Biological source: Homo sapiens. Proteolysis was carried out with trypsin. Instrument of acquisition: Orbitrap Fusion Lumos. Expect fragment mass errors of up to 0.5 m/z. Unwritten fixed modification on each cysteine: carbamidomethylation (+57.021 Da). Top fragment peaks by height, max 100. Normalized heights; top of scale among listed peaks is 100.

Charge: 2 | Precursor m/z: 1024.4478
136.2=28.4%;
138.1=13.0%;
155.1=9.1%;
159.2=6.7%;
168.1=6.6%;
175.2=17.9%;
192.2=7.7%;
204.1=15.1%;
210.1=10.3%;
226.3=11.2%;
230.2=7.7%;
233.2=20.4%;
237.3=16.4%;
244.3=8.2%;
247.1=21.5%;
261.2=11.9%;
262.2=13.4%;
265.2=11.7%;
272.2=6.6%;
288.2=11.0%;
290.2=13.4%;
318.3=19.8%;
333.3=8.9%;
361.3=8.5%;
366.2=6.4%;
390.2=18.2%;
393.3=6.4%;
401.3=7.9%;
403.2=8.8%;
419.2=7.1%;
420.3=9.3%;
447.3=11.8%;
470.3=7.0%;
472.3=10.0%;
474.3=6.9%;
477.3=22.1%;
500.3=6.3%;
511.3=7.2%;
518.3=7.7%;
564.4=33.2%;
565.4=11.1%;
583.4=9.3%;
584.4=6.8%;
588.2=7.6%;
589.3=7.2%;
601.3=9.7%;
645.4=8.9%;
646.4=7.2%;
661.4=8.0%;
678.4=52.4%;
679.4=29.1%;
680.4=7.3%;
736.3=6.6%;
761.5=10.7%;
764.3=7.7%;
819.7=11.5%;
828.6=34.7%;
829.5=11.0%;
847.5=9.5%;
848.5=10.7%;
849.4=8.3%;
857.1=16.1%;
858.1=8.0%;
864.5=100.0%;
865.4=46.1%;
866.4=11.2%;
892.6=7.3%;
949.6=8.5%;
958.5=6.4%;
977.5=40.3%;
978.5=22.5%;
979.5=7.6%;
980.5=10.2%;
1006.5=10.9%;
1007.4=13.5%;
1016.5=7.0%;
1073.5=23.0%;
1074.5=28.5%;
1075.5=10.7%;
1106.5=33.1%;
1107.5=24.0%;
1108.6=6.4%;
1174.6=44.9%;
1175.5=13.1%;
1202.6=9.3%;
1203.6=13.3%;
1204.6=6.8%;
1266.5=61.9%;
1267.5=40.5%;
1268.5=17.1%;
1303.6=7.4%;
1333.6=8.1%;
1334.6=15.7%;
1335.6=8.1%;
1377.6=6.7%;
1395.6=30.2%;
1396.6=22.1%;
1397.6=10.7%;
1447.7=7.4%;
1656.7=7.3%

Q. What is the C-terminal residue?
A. Arginine [R].

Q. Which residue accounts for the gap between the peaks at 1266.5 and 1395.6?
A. Here the gap is 129.1, a match for glutamate (E) with its residue mass of 129.0.

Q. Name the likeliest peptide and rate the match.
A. {"YTAGPYECEIWNSGSASR": 0.99}

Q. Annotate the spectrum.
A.
y1: 175.2
y2: 262.2
y3: 333.3
y4: 420.3
y5: 477.3
y6: 564.4
y7: 678.4
y8: 864.5
y9: 977.5
y10: 1106.5
y11: 1266.5
y12: 1395.6
y14^2: 828.6
y15^2: 857.1
y16^2: 892.6
b2: 265.2
b4: 393.3
y2-18: 244.3
y4-17: 403.2
y7-17: 661.4
y8-17: 847.5
y12-18: 1377.6
b2-18: 247.1
b3-18: 318.3
b5-18: 472.3
b7-18: 764.3
a2: 237.3
W immonium: 159.2
y6 M+1: 565.4
y7 M+1: 679.4
y8 M+1: 865.4
y9 M+1: 978.5
y10 M+1: 1107.5
y11 M+1: 1267.5
y12 M+1: 1396.6

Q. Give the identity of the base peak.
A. The ion at m/z 864.5 is y8, corresponding to the last 8 residues (WNSGSASR), charge 1+.

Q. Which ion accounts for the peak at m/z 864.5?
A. m/z 864.5 corresponds to y8, i.e. the last 8 residues (WNSGSASR), charge 1+.

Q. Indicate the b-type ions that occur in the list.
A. b2 and b4.

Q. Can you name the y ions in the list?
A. y1, y2, y3, y4, y5, y6, y7, y8, y9, y10, y11, y12, y14, y15 and y16.